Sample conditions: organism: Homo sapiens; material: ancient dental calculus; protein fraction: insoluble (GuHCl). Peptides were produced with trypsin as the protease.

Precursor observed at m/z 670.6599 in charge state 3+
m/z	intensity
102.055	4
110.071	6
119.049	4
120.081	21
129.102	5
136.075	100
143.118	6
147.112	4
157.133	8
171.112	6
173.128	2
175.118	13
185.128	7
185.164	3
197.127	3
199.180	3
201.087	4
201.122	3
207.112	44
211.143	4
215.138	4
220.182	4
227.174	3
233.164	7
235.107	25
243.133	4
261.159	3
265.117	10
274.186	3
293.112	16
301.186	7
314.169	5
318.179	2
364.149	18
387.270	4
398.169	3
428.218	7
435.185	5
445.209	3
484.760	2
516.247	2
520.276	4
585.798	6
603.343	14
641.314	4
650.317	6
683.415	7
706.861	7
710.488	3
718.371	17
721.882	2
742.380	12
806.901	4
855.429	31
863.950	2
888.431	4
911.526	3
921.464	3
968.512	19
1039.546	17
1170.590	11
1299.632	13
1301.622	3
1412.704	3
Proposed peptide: YAYEAIEMALHDSEIVR
Chance of being right: 99%
PTMs: none
Monoisotopic mass: 2008.9564 Da
Intensity explained: 80%
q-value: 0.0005
Measured neutral mass: 2008.958 Da
Order not fixed by the main ion series: Y1-A2, S13-E14
Interpreted peaks:
m/z 102.055: imm(E)
m/z 110.071: imm(H)
m/z 136.075: imm(Y)
m/z 157.133: int(AI-CO)
m/z 175.118: y1+
m/z 185.128: int(AI)
m/z 201.087: int(EA)
m/z 207.112: a2+
m/z 215.138: int(IE-CO)
m/z 235.107: b2+
m/z 243.133: int(IE)
m/z 265.117: int(YE-CO)
m/z 274.186: y2+
m/z 293.112: int(YE)
m/z 314.169: int(EAI)
m/z 364.149: int(AYE)
m/z 387.270: y3+
m/z 398.169: b3+
m/z 428.218: y7++
m/z 435.185: int(AYEA)
m/z 445.209: int(AIEM)
m/z 484.760: y8++
m/z 520.276: y9++
m/z 585.798: y10++
m/z 603.343: y5+
m/z 641.314: y11-H2O++
m/z 650.317: y11++
m/z 706.861: y12++
m/z 718.371: y6+
m/z 742.380: y13++
m/z 806.901: y14++
m/z 855.429: y7+
m/z 888.431: y15++
m/z 968.512: y8+
m/z 1039.546: y9+
m/z 1170.590: y10+
m/z 1299.632: y11+
m/z 1412.704: y12+